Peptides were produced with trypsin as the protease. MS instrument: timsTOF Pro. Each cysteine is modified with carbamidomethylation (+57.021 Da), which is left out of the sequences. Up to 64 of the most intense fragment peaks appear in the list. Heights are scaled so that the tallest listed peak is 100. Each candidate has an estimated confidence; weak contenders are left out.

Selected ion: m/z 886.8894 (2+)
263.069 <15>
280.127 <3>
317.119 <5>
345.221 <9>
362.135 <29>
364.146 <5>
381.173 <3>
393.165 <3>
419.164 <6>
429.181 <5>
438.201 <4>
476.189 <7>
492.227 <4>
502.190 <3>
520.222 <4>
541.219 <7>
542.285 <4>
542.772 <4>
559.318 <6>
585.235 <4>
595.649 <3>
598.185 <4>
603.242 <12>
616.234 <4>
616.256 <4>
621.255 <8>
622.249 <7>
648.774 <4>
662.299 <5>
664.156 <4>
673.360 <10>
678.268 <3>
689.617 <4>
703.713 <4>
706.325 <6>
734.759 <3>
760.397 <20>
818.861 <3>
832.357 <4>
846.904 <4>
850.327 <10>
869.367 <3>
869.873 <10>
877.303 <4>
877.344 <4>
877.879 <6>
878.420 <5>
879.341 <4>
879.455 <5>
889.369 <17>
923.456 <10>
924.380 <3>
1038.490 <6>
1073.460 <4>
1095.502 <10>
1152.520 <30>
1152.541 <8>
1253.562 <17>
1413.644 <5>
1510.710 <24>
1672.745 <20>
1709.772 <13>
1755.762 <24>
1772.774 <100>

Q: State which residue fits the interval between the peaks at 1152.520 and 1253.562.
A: Gap 101.042: threonine (T), residue mass 101.048.

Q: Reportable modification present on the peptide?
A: Yes. Mods: oxidation on M1.

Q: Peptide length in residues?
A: 17 amino acid residues.

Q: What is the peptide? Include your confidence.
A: {"M[Oxidation]DVGTTGGDYSNDVVAR": "99%"}

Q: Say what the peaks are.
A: b2 (263.07), y3 (345.22), b3 (362.14), b4 (419.16), b5-H2O (502.19), y5-NH3 (542.29), y5 (559.32), b6-H2O (603.24), b6 (621.26), y6 (673.36), b7 (678.27), y14 2+ (706.33), y7 (760.40), b9 (850.33), parent-H2O 2+ (877.88), y8 (923.46), y9 (1038.49), y10 (1095.50), y11 (1152.52), y12 (1253.56), y15 (1510.71), parent (1772.77)

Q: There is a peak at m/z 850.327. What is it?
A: Ion b9 is the peak at m/z 850.327: the first 9 residues (MDVGTTGGD), charge 1+.

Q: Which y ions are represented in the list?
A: y3, y5, y6, y7, y8, y9, y10, y11, y12, y14 and y15.